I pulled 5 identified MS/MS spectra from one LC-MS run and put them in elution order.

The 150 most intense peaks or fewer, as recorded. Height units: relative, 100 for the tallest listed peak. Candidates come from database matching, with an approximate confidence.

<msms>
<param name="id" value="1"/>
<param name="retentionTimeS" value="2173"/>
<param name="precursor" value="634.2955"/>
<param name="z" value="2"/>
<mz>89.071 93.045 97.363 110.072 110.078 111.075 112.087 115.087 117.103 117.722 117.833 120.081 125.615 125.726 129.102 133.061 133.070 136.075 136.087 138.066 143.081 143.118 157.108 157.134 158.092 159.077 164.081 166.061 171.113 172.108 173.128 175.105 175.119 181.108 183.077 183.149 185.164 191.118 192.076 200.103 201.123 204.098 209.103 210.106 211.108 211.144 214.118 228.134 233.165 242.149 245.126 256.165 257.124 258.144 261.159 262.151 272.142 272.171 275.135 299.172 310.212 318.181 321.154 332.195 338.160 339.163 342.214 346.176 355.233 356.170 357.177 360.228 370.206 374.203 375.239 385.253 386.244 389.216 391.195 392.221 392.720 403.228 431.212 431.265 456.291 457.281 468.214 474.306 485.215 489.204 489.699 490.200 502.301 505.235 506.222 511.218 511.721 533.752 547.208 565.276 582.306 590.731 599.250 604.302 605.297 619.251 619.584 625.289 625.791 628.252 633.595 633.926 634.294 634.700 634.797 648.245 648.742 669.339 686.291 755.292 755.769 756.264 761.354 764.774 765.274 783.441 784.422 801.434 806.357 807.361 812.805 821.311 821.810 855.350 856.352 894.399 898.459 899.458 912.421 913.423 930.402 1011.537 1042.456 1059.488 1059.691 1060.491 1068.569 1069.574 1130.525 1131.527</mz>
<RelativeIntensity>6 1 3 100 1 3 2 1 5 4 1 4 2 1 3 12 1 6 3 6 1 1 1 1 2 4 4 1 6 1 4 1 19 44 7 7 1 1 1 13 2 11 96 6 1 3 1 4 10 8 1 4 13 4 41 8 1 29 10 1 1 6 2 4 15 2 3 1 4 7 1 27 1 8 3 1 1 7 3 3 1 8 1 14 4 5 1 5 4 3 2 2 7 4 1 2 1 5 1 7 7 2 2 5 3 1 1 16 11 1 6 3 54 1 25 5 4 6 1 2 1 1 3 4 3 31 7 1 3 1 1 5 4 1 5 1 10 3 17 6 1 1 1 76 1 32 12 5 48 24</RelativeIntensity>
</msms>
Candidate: HAFENSPFYR [0.99]
Molecular formula: C59H78N16O16; Theoretical neutral mass: 1266.5782 Da; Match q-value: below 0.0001; Source protein: Phenylacetate-coenzyme A ligase (Pden_4801, A1BBG8); Order not fixed by the main ion series: P7-F8
Identified fragments: 175.119 (y1 +R); 582.306 (y4 +PFY); 669.339 (y5 +S); 912.421 (y7 +EN); 1059.488 (y8 +F); 1130.525 (y9 +A); 209.103 (b2 +HA); 356.170 (b3 +F); 485.215 (b4 +E); 686.291 (b6 +NS); 930.402 (b8 +PF); 157.108 (y1-H2O); 158.092 (y1-NH3); 321.154 (y2-NH3); 565.276 (y4-NH3); 1042.456 (y8-NH3); 338.160 (b3-H2O); 181.108 (a2); 625.289 (p-H2O 2+); 634.294 (p 2+); 245.126 (internal-PF); 110.072 (imm. H); 112.087 (imm. R-NH3); 120.081 (imm. F); 136.075 (imm. Y); 111.075 (imm. H isotope); 210.106 (b2 isotope); 211.108 (b2 2nd isotope); 339.163 (b3-H2O isotope); 357.177 (b3 isotope); 625.791 (p-H2O 2+ isotope); 634.797 (p 2+ isotope); 913.423 (y7 isotope); 1060.491 (y8 isotope); 1131.527 (y9 isotope)

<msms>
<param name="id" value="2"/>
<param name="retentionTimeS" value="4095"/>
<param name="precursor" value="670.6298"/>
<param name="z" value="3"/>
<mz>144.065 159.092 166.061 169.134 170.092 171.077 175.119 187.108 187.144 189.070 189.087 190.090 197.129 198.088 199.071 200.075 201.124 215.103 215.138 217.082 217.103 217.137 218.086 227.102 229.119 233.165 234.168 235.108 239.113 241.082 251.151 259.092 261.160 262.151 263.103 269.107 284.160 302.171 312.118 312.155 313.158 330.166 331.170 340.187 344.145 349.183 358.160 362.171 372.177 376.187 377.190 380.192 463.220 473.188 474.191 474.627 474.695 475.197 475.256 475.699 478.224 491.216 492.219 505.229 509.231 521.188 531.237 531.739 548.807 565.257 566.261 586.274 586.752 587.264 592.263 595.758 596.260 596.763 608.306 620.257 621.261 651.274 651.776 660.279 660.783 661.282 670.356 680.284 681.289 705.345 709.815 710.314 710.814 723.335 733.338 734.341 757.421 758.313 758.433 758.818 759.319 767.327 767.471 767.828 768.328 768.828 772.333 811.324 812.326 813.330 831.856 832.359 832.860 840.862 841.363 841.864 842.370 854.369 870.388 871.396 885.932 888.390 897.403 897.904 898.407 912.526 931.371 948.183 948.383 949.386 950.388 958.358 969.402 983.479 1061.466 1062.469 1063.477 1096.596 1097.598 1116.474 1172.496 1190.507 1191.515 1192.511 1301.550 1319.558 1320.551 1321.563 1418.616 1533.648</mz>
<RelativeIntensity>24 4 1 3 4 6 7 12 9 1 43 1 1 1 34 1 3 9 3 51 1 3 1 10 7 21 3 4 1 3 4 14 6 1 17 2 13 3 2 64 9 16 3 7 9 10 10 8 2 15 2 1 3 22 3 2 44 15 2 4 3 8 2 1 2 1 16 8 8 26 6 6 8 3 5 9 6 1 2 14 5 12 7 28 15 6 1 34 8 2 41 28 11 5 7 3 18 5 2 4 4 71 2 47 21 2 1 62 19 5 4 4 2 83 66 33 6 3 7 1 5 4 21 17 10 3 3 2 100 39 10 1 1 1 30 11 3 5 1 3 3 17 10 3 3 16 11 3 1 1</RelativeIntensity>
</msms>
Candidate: DTLFDVEEIHMDSESSR [0.99]
Molecular formula: C83H128N22O34S; Theoretical neutral mass: 2008.8684 Da; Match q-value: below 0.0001; Source protein: Outer membrane protein assembly factor BamA (bamA, A1B971); Order not fixed by the main ion series: D1-T2
Identified fragments: 175.119 (y1 +R); 262.151 (y2 +S); 349.183 (y3 +S); 478.224 (y4 +E); 565.257 (y5 +S); 680.284 (y6 +D); 811.324 (y7 +M); 948.383 (y8 +H); 474.695 (y8 2+); 1061.466 (y9 +I); 531.237 (y9 2+); 1190.507 (y10 +E); 595.758 (y10 2+); 1319.558 (y11 +E); 660.279 (y11 2+); 1418.616 (y12 +V); 709.815 (y12 2+); 1533.648 (y13 +D); 767.327 (y13 2+); 840.862 (y14 2+ +F); 897.403 (y15 2+ +L); 217.082 (b2 +DT); 330.166 (b3 +L); 592.263 (b5 +FD); 331.170 (y3-H2O); 1172.496 (y10-H2O); 586.752 (y10-H2O 2+); 1301.550 (y11-H2O); 651.274 (y11-H2O 2+); 831.856 (y14-H2O 2+); 888.390 (y15-H2O 2+); 199.071 (b2-H2O); 312.155 (b3-H2O); 189.087 (a2); 302.171 (a3); 187.108 (internal-DV-CO); 187.144 (internal-TL-CO); 197.129 (internal-TL-H2O); 201.124 (internal-VE-CO); 215.103 (internal-DV); 215.138 (internal-TL); 229.119 (internal-VE); 233.165 (internal-LF-CO); 235.108 (internal-FD-CO); 241.082 (internal-EE-H2O); 251.151 (internal-IH); 259.092 (internal-EE); 261.160 (internal-LF); 263.103 (internal-FD); 269.107 (internal-HM); 344.145 (internal-DVE); 358.160 (internal-VEE); 362.171 (internal-FDV); 372.177 (internal-EEI); 376.187 (internal-LFD); 380.192 (internal-EIH); 473.188 (internal-DVEE); 475.256 (internal-LFDV); 491.216 (internal-FDVE); 509.231 (internal-EEIH); 190.090 (a2 isotope); 200.075 (b2-H2O isotope); 218.086 (b2 isotope); 234.168 (internal-LF-CO isotope); 313.158 (b3-H2O isotope); 377.190 (internal-LFD isotope); 474.191 (internal-DVEE isotope); 475.197 (y8 2+ isotope); 475.699 (y8 2+ 2nd isotope); 492.219 (internal-FDVE isotope); 531.739 (y9 2+ isotope); 566.261 (y5 isotope); 596.260 (y10 2+ isotope); 596.763 (y10 2+ 2nd isotope); 651.776 (y11-H2O 2+ isotope); 660.783 (y11 2+ isotope); 661.282 (y11 2+ 2nd isotope); 681.289 (y6 isotope); 710.314 (y12 2+ isotope); 710.814 (y12 2+ 2nd isotope); 767.828 (y13 2+ isotope); 768.328 (y13 2+ 2nd isotope); 768.828 (y13 2+ 3rd isotope); 812.326 (y7 isotope); 813.330 (y7 2nd isotope); 832.359 (y14-H2O 2+ isotope); 832.860 (y14-H2O 2+ 2nd isotope); 841.363 (y14 2+ isotope); 841.864 (y14 2+ 2nd isotope); 842.370 (y14 2+ 3rd isotope); 897.904 (y15 2+ isotope); 898.407 (y15 2+ 2nd isotope); 949.386 (y8 isotope); 950.388 (y8 2nd isotope); 1062.469 (y9 isotope); 1063.477 (y9 2nd isotope); 1191.515 (y10 isotope); 1192.511 (y10 2nd isotope); 1320.551 (y11 isotope); 1321.563 (y11 2nd isotope)

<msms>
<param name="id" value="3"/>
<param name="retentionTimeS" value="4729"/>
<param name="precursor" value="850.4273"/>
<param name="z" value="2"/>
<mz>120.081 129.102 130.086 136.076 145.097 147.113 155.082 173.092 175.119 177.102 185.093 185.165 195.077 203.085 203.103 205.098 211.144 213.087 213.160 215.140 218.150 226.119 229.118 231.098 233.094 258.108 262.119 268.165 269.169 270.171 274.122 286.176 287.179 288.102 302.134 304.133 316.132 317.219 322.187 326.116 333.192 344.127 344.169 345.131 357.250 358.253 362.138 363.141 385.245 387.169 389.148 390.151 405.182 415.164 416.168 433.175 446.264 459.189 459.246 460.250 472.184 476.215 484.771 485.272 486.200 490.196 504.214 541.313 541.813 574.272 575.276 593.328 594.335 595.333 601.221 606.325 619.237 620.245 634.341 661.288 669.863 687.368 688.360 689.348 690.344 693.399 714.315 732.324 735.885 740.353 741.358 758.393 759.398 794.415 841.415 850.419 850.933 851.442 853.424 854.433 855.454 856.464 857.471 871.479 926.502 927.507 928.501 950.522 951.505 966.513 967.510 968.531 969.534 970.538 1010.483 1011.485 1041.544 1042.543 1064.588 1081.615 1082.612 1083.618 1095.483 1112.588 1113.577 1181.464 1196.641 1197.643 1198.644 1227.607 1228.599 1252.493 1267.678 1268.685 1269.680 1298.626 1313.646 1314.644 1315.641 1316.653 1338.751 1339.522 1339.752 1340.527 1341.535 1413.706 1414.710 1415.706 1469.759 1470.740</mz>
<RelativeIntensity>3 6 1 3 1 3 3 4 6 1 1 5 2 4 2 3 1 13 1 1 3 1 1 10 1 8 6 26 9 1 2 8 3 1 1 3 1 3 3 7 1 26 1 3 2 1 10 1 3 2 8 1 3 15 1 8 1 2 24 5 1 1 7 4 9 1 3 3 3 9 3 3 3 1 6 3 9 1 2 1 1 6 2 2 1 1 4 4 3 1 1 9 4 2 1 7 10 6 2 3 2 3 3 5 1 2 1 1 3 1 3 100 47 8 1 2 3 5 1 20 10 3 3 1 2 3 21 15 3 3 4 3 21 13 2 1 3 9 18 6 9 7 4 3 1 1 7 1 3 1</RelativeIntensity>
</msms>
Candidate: ETMAADLPLAIDHFR [0.99]
Molecular formula: C75H118N20O23S; Theoretical neutral mass: 1698.8399 Da; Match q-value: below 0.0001; Source protein: Aldehyde dehydrogenase (adh, A1B4L2); Order not fixed by the main ion series: E1-T2, A10-I11
Identified fragments: 175.119 (y1 +R); 322.187 (y2 +F); 459.246 (y3 +H); 574.272 (y4 +D); 758.393 (y6 +AI); 871.479 (y7 +L); 968.531 (y8 +P); 484.771 (y8 2+); 1081.615 (y9 +L); 541.313 (y9 2+); 1196.641 (y10 +D); 1267.678 (y11 +A); 634.341 (y11 2+); 669.863 (y12 2+ +A); 1469.759 (y13 +M); 231.098 (b2 +ET); 362.138 (b3 +M); 433.175 (b4 +A); 504.214 (b5 +A); 619.237 (b6 +D); 732.324 (b7 +L); 950.522 (y8-H2O); 951.505 (y8-NH3); 1064.588 (y9-NH3); 213.087 (b2-H2O); 344.127 (b3-H2O); 415.164 (b4-H2O); 486.200 (b5-H2O); 714.315 (b7-H2O); 203.103 (a2); 405.182 (a4); 476.215 (a5); 841.415 (p-H2O 2+); 203.085 (internal-MA); 211.144 (internal-LP); 229.118 (internal-DL); 233.094 (internal-TM); 258.108 (internal-AAD); 274.122 (internal-MAA); 304.133 (internal-TMA); 389.148 (internal-MAAD); 120.081 (imm. F); 345.131 (b3-H2O isotope); 363.141 (b3 isotope); 390.151 (internal-MAAD isotope); 416.168 (b4-H2O isotope); 460.250 (y3 isotope); 485.272 (y8 2+ isotope); 541.813 (y9 2+ isotope); 575.276 (y4 isotope); 620.245 (b6 isotope); 759.398 (y6 isotope); 969.534 (y8 isotope); 970.538 (y8 2nd isotope); 1082.612 (y9 isotope); 1083.618 (y9 2nd isotope); 1197.643 (y10 isotope); 1198.644 (y10 2nd isotope); 1268.685 (y11 isotope); 1269.680 (y11 2nd isotope)
Likely co-fragmented peptide: ATLVSDANAYVFEVAK, charge 2, m/z 849.44; its peaks: 147.113 (y1); 173.092 (b2); 218.150 (y2); 286.176 (b3); 317.219 (y3); 385.245 (b4); 446.264 (y4); 593.328 (y5); 926.502 (y8)

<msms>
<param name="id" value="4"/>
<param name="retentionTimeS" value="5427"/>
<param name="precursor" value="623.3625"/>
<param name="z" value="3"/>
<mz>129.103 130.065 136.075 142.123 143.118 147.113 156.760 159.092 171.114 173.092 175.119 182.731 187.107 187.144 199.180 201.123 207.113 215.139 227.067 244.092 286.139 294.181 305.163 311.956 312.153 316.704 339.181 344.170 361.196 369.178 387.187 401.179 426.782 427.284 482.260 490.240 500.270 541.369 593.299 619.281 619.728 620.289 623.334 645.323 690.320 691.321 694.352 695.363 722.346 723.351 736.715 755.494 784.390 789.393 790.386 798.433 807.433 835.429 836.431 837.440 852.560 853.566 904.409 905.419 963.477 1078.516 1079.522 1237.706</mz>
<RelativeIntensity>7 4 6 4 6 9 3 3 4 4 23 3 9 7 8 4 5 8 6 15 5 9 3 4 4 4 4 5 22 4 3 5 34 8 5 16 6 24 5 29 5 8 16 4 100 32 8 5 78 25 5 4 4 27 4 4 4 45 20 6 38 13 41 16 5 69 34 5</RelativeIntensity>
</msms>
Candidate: ITGIDISSAGTPTLPAILK [0.90]
Molecular formula: C84H146N20O27; Theoretical neutral mass: 1867.0666 Da; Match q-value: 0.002; Source protein: ParB/Sulfiredoxin domain-containing protein (Pden_3840, A1B8R2); Order not fixed by the main ion series: I1-T2, G3-D5, I6-T11, T13-L14, P15-A16
Identified fragments: 147.113 (y1 +K); 187.144 (y3 2+ +IL); 541.369 (y5 +PA); 755.494 (y7 +TL); 852.560 (y8 +P); 426.782 (y8 2+); 215.139 (b2 +IT); 500.270 (b5 +GID); 129.103 (y1-H2O); 1237.706 (y13-H2O); 482.260 (b5-H2O); 427.284 (y8 2+ isotope); 853.566 (y8 isotope)

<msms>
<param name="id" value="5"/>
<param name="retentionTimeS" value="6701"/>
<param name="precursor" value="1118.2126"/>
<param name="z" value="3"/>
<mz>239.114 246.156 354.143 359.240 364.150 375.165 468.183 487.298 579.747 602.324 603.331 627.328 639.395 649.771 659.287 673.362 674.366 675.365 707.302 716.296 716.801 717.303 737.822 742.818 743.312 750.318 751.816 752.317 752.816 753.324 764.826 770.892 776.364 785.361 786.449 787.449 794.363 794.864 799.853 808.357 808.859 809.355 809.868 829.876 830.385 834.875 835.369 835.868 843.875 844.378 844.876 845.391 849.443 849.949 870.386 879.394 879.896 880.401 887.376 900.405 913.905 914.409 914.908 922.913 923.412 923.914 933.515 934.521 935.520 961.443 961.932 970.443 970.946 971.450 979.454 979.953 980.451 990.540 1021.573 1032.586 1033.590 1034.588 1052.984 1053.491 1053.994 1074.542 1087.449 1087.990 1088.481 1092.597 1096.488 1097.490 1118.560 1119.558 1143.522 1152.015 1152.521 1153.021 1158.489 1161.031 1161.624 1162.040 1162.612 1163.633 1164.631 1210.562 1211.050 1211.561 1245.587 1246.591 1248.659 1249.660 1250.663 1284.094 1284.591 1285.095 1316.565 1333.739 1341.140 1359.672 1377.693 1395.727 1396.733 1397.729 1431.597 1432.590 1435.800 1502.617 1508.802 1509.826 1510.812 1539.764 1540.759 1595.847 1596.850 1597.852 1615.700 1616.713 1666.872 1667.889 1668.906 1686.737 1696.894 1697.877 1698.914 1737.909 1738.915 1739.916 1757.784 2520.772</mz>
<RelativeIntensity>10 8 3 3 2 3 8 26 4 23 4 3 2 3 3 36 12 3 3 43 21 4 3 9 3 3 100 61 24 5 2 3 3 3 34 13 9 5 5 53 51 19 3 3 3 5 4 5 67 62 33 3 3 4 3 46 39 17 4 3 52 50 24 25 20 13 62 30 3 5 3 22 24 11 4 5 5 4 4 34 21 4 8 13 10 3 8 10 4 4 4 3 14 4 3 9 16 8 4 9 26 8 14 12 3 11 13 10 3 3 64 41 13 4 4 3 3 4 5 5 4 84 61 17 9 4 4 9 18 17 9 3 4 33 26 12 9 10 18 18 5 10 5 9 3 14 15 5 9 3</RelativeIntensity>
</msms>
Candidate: THDNPQGHAEASADALAASLFSEVFIADQLAR [0.99]
Molecular formula: C145H222N42O50; Theoretical neutral mass: 3351.6120 Da; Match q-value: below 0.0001; Source protein: Transcriptional regulator, MarR family (Pden_2588, A1B581); Order not fixed by the main ion series: T1-H2, P5-G7, A9-E10, S12-A13, A31-R32
Identified fragments: 246.156 (y2 +AR); 359.240 (y3 +L); 487.298 (y4 +Q); 602.324 (y5 +D); 673.362 (y6 +A); 786.449 (y7 +I); 933.515 (y8 +F); 1032.586 (y9 +V); 1161.624 (y10 +E); 1248.659 (y11 +S); 1395.727 (y12 +F); 1508.802 (y13 +L); 1595.847 (y14 +S); 1666.872 (y15 +A); 1737.909 (y16 +A); 239.114 (b2 +TH); 354.143 (b3 +D); 468.183 (b4 +N); 750.318 (b7 +PQG); 887.376 (b8 +H); 1087.449 (b10 +AE); 1158.489 (b11 +A); 579.747 (b11 2+); 1316.565 (b13 +SA); 1431.597 (b14 +D); 716.296 (b14 2+); 1502.617 (b15 +A); 751.816 (b15 2+); 1615.700 (b16 +L); 808.357 (b16 2+); 1686.737 (b17 +A); 843.875 (b17 2+); 1757.784 (b18 +A); 879.394 (b18 2+); 922.913 (b19 2+ +S); 979.454 (b20 2+ +L); 1052.984 (b21 2+ +F); 1096.488 (b22 2+ +S); 1161.031 (b23 2+ +E); 1210.562 (b24 2+ +V); 1284.094 (b25 2+ +F); 649.771 (b13-H2O 2+); 742.818 (b15-H2O 2+); 799.853 (b16-NH3 2+); 834.875 (b17-H2O 2+); 870.386 (b18-H2O 2+); 913.905 (b19-H2O 2+); 970.443 (b20-H2O 2+); 1087.990 (b22-NH3 2+); 1152.015 (b23-H2O 2+); 1152.521 (b23-NH3 2+); 364.150 (internal-FSE); 603.331 (y5 isotope); 674.366 (y6 isotope); 675.365 (y6 2nd isotope); 716.801 (b14 2+ isotope); 717.303 (b14 2+ 2nd isotope); 752.317 (b15 2+ isotope); 752.816 (b15 2+ 2nd isotope); 787.449 (y7 isotope); 808.859 (b16 2+ isotope); 809.355 (b16 2+ 2nd isotope); 844.378 (b17 2+ isotope); 844.876 (b17 2+ 2nd isotope); 879.896 (b18 2+ isotope); 880.401 (b18 2+ 2nd isotope); 914.409 (b19-H2O 2+ isotope); 914.908 (b19-H2O 2+ 2nd isotope); 923.412 (b19 2+ isotope); 923.914 (b19 2+ 2nd isotope); 934.521 (y8 isotope); 935.520 (y8 2nd isotope); 970.946 (b20-H2O 2+ isotope); 971.450 (b20-H2O 2+ 2nd isotope); 979.953 (b20 2+ isotope); 980.451 (b20 2+ 2nd isotope); 1033.590 (y9 isotope); 1034.588 (y9 2nd isotope); 1053.491 (b21 2+ isotope); 1053.994 (b21 2+ 2nd isotope); 1153.021 (b23-NH3 2+ isotope); 1249.660 (y11 isotope); 1250.663 (y11 2nd isotope); 1284.591 (b25 2+ isotope); 1285.095 (b25 2+ 2nd isotope); 1396.733 (y12 isotope); 1397.729 (y12 2nd isotope); 1432.590 (b14 isotope); 1596.850 (y14 isotope); 1597.852 (y14 2nd isotope); 1616.713 (b16 isotope); 1667.889 (y15 isotope); 1668.906 (y15 2nd isotope); 1738.915 (y16 isotope); 1739.916 (y16 2nd isotope)

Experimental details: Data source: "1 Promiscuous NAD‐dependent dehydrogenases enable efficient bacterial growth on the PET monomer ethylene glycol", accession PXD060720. The specimen is from Paracoccus denitrificans SD1. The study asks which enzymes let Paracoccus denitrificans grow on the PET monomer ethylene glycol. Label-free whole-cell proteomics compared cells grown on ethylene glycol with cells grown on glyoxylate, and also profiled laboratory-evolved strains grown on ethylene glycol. Conditions of this sample: material: cells. Enzyme used for proteolysis: trypsin. Mass spectrometer Orbitrap Exploris 480, fragmentation HCD.